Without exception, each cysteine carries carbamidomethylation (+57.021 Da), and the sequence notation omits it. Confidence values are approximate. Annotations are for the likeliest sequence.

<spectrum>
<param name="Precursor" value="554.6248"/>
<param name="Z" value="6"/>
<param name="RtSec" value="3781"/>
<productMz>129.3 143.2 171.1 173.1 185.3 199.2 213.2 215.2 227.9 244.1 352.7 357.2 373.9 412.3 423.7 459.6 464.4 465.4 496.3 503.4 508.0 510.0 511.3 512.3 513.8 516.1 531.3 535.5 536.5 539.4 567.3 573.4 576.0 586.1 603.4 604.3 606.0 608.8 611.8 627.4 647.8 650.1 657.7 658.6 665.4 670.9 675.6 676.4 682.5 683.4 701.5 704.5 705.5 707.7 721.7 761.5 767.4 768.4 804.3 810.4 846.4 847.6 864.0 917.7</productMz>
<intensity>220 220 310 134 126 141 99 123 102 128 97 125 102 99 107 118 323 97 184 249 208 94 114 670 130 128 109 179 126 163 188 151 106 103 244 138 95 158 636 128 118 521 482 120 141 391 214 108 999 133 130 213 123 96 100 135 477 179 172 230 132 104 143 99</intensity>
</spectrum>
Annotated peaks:
a2	171.1
b2	199.2
y4	496.3
y5	567.3
y11^2	573.4
y13^2 or b12^2	657.7
y19^3 or b18^3	670.9
y6	704.5
y6 iso1	705.5
y21^3	767.4
y8	846.4
Likeliest peptide: VVIGADQVLECEGQVFHKPADLAAAHAHLAR - 0.99
Modified residues: only the fixed ones; Formula: C146H232N44O43S; Calculated monoisotopic mass: 3321.7041 Da; Mass error: +0.3 ppm; Matched intensity: 22%; Backbone bonds with an ion: 7 of 30; Protein: Nucleoside triphosphate pyrophosphatase (maf, A0AAX3WJJ6); Residues: 77-107; Observed mass: 3321.705 Da; Order not fixed by the main ion series: I3-E10, C11-A20, D21-A23, H28-R31

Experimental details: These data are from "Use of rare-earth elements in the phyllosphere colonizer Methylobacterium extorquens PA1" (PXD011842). Sampled organism(s): Methylorubrum extorquens PA1. Cells lysed in 8 M urea by sonication, reduced with TCEP, alkylated with iodoacetamide, trypsin-digested, C18-desalted; nanoLC on a 50 cm EASY-Spray C18 column, Orbitrap Fusion DDA top-speed with HCD and ion-trap MS2. Conditions of this sample: strain: PA1; material: bacterial cells. The proteins had been digested by trypsin. Instrument: Orbitrap Fusion (fragmentation by HCD). MS2 resolution: low (0.5 m/z tolerance).